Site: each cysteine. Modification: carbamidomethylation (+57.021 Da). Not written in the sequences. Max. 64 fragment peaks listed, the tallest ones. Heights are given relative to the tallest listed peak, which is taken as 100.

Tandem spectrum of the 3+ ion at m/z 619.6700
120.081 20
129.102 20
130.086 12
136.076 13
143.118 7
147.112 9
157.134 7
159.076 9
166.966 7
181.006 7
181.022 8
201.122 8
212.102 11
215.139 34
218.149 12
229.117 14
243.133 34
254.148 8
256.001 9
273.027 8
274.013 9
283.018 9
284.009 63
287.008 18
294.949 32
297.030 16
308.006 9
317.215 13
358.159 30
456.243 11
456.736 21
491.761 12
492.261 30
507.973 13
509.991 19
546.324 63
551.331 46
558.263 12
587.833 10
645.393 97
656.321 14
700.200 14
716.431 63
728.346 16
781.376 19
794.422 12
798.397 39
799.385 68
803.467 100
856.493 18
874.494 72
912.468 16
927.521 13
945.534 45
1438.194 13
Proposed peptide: LEDIAN(+0.98)AALAASAVTQVAK - 99%
Modified residues: deamidation on N6
Calculated monoisotopic mass: 1855.9891 Da
Precursor mass error: -0.5 ppm
Explained intensity: 60%
Protein: Sec1 family domain-containing protein 1 (SCFD1, Q8WVM8)
Organism: Homo sapiens
Measured neutral mass: 1855.988 Da
Order not shown by the fragments: L1-E2, I4-A7, T15-Q16
Annotation:
147.112 y1
218.149 y2
317.215 y3
546.324 y5
645.393 y6
716.431 y7
803.467 y8
874.494 y9
945.534 y10
243.133 b2
358.159 b3
728.346 b7
799.385 b8
912.468 b9
129.102 y1-18
130.086 y1-17
201.122 y2-17
856.493 y9-18
927.521 y10-18
781.376 b8-18
215.139 a2
159.076 internal-AS
229.117 internal-DI

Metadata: Material from Homo sapiens was analysed. Peptides were generated by digestion with trypsin. Ions fragmented via HCD.